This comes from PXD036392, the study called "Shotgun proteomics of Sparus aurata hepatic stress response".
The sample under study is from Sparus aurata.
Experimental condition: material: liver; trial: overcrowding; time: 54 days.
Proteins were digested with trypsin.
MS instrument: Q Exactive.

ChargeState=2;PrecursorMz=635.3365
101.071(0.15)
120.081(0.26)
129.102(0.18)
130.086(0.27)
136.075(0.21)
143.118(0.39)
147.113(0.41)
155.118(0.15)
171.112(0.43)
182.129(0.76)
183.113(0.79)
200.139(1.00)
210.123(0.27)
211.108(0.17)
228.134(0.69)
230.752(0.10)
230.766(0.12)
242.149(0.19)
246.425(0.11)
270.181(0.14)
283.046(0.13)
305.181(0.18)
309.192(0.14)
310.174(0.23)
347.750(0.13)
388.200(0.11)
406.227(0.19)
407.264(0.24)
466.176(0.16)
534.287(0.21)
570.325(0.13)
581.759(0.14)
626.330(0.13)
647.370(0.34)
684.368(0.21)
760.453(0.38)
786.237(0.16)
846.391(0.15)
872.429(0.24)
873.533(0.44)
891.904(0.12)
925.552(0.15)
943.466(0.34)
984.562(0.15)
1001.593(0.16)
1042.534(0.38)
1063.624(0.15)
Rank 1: QVVAGMNYFIK [99%]
Elemental formula: C59H92N14O15S
Explained intensity: 47%
Bond coverage: 7 of 10
Taxon: Sparus aurata
Stretches of unproven order: Q1-V2, G5-M6, F9-I10
Ion assignments:
200.139 a2
228.134 b2
147.113 y1
1042.534 y9
943.466 y8
130.086 y1-NH3
210.123 b2-H2O
120.081 Imm-F
407.264 y3
872.429 y7
310.174 b3-NH3
136.075 Imm-Y
684.368 y5
129.102 y1-H2O
211.108 b2-NH3
466.176 int GMNY
101.071 a1
309.192 b3-H2O
626.330 precursor-H2O 2+
570.325 y4
Likely co-fragmented peptide: AVVQLLLQTSAK (2+), giving b2 171.112, b3 270.181, y3 305.181, y4 406.227, y5 534.287, y6 647.370, y7 760.453, y8 873.533, y9 1001.593